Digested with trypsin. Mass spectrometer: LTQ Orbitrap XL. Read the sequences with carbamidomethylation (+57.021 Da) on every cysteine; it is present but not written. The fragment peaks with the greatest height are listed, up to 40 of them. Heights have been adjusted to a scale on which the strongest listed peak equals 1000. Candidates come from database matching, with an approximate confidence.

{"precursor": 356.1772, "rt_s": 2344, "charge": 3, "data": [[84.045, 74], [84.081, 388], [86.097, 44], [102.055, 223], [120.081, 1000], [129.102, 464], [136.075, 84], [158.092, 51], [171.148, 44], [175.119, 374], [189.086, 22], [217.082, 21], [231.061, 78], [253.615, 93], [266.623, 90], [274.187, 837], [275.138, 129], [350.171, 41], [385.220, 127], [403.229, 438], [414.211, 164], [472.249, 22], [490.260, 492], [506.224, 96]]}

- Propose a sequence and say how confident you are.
    FKDDASEVR - firm, 98%

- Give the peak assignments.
  F immonium = 120.081 | y2 = 274.187 | y4 = 490.260 | y3 = 403.229 | K-NH3 immonium = 84.081 | y1 = 175.119 | E immonium = 102.055 | y3-H2O = 385.220 | b4 = 506.224 | b4 2+ = 253.615 | internal DD = 231.061 | E-H2O immonium = 84.045 | y1-NH3 = 158.092 | prec-H2O 3+ = 350.171 | y4-H2O = 472.249 | internal SE-CO = 189.086 | internal SE = 217.082

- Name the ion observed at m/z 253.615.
  Identity of m/z 253.615: b4 2+ - the first 4 residues (FKDD), charge 2+.